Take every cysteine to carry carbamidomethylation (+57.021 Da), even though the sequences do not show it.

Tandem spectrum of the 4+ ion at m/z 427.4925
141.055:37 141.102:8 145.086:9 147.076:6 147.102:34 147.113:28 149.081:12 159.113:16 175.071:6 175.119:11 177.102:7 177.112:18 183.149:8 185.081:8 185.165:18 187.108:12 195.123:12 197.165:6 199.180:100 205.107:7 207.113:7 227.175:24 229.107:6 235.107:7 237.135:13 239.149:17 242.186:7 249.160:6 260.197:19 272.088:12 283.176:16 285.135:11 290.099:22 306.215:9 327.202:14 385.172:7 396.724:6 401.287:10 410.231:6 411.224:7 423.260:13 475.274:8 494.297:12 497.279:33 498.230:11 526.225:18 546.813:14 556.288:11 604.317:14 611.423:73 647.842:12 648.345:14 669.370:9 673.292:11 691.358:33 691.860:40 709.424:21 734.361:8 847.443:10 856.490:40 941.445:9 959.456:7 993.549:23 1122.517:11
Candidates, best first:
1. LIVSSDVHFSKAYLK 99%
Modified residues: none
Error: +0.3 ppm
Protein match: Large ribosomal subunit protein eL22 (RpL22, P50887)
Location: 241-255
Interpreted peaks: 199.180 (a2), 856.490 (y7), 691.860 (y12++ 13C), 691.358 (y12++), 497.279 (y8++), 147.113 (y1), 227.175 (b2), 993.549 (y8), 290.099 (int. SSD), 709.424 (y6), 260.197 (y2), 546.813 (y9++), 648.345 (y11++ 13C), 423.260 (y3), 647.842 (y11++), 272.088 (int. SSD-H2O), 494.297 (y4), 242.186 (y2-H2O)

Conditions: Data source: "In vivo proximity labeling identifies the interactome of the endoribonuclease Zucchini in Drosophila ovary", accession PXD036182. The sample is from Drosophila melanogaster. Recorded for this sample: material: ovary; extract: streptavidin-enriched biotinylated peptides. enzyme=trypsin. Mass spectrometer Orbitrap Eclipse, fragmentation HCD.